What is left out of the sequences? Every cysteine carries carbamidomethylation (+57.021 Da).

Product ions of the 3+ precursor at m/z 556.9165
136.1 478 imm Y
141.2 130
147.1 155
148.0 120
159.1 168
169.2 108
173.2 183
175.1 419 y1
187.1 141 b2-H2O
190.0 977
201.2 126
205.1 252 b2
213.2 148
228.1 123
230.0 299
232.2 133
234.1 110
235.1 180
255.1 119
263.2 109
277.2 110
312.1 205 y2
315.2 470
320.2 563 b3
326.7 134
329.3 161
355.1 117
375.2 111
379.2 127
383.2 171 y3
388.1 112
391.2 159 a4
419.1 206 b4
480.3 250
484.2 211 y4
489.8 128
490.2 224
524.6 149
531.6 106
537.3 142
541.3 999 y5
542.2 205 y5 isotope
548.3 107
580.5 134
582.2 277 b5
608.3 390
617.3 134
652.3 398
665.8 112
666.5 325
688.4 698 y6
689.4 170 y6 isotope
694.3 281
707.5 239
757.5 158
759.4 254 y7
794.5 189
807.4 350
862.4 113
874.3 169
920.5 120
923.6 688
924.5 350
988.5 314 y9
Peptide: M(ox)GDVYVNDAFGTAHR, 99%
Mods: oxidation on M1
Formula: C71H105N21O24S
Intensity explained: 37%
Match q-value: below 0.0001
Species: Prymnesium parvum
Observed mass: 1667.728 Da

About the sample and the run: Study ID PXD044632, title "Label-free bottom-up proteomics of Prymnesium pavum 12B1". The analysed material came from Prymnesium parvum. Sample details: strain: 12B1; material: lyophilized cell pellet; extract: tryptic peptides (urea/SDS lysate). The protein sample was treated with trypsin for digestion. The peptide ions were fragmented by HCD; the mass spectrometer was Orbitrap Fusion. MS2 resolution: low (0.5 m/z tolerance).